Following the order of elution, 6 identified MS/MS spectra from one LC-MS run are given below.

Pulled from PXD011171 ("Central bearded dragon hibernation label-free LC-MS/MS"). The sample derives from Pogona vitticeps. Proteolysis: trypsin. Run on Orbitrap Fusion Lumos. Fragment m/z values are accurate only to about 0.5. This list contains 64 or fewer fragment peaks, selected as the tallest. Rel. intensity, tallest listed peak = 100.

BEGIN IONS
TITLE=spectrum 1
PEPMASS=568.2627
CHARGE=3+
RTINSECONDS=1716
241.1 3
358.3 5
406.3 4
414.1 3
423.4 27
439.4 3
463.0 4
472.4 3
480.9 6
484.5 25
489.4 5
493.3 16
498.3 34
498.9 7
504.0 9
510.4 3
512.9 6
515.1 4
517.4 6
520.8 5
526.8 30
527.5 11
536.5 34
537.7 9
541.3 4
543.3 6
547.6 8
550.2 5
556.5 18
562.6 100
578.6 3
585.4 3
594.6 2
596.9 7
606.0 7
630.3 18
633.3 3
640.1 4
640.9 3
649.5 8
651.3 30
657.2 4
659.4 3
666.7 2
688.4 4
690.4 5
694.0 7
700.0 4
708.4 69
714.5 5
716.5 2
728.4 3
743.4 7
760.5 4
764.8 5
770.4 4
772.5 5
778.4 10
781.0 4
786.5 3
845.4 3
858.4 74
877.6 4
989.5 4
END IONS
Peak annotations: y4 (406.3); y5 +S (493.3); y7 +SA (651.3); y8 +G (708.4); y9 +H (845.4); y9^2+ (423.4); y10^2+ +D (480.9); y13^2+ +EDL (659.4); y15^2+ +SR (781.0); b6 (630.3); b7 +L (743.4); b8 +D (858.4); b9^2+ +H (498.3); b10^2+ +G (526.8); b12^2+ +SA (606.0); b13^2+ +S (649.5); b16^2+ +SSG (764.8); y7-H2O (633.3); parent-H2O^3+ (562.6)
Peptide matches: {"AASREDLDHGSASSSGR": "99%"}

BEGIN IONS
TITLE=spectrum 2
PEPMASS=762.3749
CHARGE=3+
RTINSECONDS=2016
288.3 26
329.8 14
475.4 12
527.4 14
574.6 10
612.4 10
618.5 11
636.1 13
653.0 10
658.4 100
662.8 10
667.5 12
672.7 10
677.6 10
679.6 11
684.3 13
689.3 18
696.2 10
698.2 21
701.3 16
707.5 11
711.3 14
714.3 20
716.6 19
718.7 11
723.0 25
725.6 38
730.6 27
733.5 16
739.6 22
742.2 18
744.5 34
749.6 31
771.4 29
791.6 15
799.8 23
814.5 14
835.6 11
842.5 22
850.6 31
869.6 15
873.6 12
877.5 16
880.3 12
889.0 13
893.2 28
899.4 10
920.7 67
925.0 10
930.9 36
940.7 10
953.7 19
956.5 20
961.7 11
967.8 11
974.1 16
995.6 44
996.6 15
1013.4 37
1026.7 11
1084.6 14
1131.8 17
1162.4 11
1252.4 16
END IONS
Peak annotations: y6 (658.4); y6^2+ (329.8); y7 +L (771.4); y8 +A (842.5); y9 +N (956.5); y10 +G (1013.4); y11 +A (1084.6); b17^2+ (814.5)
Peptide matches: {"LGHQTKSTSSSSAGNALPSDSPR": "90%"}

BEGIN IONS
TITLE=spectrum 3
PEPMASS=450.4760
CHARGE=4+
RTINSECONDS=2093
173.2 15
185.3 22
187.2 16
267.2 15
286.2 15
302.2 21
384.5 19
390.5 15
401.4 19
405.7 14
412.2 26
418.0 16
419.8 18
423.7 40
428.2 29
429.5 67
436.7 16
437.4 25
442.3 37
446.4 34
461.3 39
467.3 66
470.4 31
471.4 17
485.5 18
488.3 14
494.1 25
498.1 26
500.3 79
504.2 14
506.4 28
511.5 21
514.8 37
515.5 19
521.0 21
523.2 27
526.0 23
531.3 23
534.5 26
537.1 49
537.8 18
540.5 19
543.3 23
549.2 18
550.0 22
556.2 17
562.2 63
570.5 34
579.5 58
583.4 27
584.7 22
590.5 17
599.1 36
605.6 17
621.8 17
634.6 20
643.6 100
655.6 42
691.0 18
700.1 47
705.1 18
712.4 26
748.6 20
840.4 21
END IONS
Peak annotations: y4 (446.4); y5 +H (583.4); y6 +E (712.4); y7 +Q (840.4); y9^2+ +ST (514.8); y10^2+ +E (579.5); y11^2+ +K (643.6); y12^2+ +I (700.1); y12^3+ (467.3); y13^3+ +V (500.3); y15^3+ +GE (562.2); b2 +DG (173.2); b3 +E (302.2); b4 +V (401.4); y11^3+ or b8^2+ (429.5)
Peptide matches: {"DGEVIKESTQEHKEVA": "99%"}

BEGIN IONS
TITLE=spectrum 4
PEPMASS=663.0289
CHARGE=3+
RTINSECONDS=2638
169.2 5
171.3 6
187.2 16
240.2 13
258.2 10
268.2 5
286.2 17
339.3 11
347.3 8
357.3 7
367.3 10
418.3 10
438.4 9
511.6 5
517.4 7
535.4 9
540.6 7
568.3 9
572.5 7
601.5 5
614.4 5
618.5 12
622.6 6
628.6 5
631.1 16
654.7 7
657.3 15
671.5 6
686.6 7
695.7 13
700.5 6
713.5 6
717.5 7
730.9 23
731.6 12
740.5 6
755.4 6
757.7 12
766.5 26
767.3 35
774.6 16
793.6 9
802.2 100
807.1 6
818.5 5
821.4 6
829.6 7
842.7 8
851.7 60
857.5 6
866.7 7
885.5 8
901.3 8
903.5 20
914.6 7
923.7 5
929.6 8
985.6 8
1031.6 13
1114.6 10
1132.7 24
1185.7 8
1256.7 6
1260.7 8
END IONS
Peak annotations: y3 +AEK (347.3); y4 +A (418.3); y5 +V (517.4); y6 +T (618.5); y7 +V (717.5); y8 +G (774.6); y9 +E (903.5); y10 +K (1031.6); y11 +T (1132.7); y12 +K (1260.7); y12^2+ (631.1); y13^2+ +E (695.7); y14^2+ +A (730.9); y15^2+ +A (766.5); y16^2+ +A (802.2); y16^3+ (535.4); y17^2+ +V (851.7); y17^3+ (568.3); y18^2+ +V (901.3); y19^2+ +G (929.6); b2 +EG (187.2); b3 +V (286.2); y7-NH3 (700.5); y9-H2O (885.5); y13-H2O^2+ (686.6); y15-H2O^2+ (757.7); y17-H2O^2+ (842.7); b2-H2O (169.2); b3-H2O (268.2); b4-H2O (367.3); b5-H2O (438.4); a4 (357.3); a3 or y2-H2O (258.2); parent-H2O^3+ (657.3)
Peptide matches: {"EGVVAAAEKTKEGVTVAAEK": "99%"}

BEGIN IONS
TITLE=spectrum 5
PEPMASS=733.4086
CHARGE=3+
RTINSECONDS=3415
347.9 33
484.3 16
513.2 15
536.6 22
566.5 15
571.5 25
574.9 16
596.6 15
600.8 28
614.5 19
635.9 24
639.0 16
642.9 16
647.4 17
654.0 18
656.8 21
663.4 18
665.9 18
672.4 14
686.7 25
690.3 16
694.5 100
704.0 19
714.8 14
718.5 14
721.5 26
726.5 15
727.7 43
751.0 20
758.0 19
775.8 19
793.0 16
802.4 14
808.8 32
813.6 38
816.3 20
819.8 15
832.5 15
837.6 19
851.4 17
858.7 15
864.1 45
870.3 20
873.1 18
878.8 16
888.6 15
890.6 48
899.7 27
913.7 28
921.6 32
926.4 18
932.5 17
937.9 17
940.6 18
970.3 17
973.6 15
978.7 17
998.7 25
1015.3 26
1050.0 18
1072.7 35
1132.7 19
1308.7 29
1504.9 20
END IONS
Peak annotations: y4 (484.3); y6 +PL (694.5); y6^2+ (347.9); y8 +PV (890.6); y10 +LE (1132.7); y13^2+ +HGD (721.5); y15^2+ +PS (813.6); y16^2+ +T (864.1); y17^2+ +V (913.7); y18^2+ +L (970.3); y18^3+ (647.4); b13 (1308.7); b15 +PV (1504.9); parent-H2O^3+ (727.7)
Peptide matches: {"ASTLVTPSHGDLEPVPLLVPR": "90%"}

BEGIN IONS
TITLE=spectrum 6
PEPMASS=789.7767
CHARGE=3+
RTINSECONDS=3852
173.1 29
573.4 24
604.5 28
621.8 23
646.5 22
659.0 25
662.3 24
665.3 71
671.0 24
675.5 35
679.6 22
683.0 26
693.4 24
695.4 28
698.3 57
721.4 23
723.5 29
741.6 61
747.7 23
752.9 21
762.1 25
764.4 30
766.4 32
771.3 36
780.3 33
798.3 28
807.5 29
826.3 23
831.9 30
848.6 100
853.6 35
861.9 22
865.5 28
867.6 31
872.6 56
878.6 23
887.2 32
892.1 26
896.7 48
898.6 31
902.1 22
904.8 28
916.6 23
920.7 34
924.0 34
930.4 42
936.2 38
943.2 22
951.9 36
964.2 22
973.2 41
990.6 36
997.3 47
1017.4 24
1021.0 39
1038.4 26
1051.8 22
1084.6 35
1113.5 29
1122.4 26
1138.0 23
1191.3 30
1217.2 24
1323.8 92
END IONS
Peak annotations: y10 (1113.5); y12 +PL (1323.8); y12^2+ (662.3); y13^2+ +A (698.3); y14^2+ +S (741.6); y15^2+ +L (798.3); y16^2+ +T (848.6); y19^2+ +PTV (997.3); y19^3+ (665.3); y21^2+ +SS (1084.6); a2 (173.1); y5 or b6 (573.4)
Peptide matches: {"SLSSPTVTLSAPLEALVKDSPVR": "90%"}